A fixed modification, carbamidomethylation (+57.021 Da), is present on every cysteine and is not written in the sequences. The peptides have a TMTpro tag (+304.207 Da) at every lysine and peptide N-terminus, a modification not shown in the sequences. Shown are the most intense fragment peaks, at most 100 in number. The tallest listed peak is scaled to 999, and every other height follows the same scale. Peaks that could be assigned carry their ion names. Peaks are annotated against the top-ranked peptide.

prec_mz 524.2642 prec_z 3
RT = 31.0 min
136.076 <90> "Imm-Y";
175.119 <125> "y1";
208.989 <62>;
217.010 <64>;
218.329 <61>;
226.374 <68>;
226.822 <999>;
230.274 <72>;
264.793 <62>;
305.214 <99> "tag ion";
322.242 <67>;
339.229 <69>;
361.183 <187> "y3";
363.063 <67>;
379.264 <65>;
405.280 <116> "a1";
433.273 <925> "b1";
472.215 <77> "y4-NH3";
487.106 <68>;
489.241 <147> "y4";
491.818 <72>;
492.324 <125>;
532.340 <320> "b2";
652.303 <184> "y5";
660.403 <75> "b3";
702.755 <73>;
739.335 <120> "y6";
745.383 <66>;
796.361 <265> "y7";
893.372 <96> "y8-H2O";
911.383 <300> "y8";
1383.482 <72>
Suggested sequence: QVQDGSYQGER
Probability: 0.99
Also possible: nothing close
Modifications: only the fixed ones | Calculated mass: 1569.7708 Da | Cleavages seen: 9 of 10 | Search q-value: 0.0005 | Observed mass: 1569.771 Da | Order not shown by the fragments: G9-E10

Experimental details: Peptides were produced with trypsin as the protease. Recorded on Orbitrap Fusion Lumos.